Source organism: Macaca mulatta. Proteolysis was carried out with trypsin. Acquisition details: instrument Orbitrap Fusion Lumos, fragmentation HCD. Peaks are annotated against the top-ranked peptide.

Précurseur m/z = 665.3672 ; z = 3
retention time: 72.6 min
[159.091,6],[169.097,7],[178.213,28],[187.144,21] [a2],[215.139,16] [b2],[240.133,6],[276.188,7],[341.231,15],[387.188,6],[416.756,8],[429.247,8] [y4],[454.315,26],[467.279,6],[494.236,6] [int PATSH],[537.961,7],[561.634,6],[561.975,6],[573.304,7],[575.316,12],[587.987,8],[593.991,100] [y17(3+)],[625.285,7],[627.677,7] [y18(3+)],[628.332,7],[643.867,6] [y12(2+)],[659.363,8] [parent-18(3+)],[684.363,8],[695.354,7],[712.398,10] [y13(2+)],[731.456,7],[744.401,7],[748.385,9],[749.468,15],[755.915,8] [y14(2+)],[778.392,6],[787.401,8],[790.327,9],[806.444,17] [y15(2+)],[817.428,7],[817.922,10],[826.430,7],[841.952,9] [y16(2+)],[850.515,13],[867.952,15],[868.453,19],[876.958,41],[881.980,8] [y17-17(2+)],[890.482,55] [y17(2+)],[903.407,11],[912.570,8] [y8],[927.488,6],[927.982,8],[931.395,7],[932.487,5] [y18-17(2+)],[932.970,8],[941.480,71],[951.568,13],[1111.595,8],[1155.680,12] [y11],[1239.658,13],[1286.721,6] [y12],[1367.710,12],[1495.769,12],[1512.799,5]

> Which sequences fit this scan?
LTPATSHMGSVTIRIPANK, probability 99%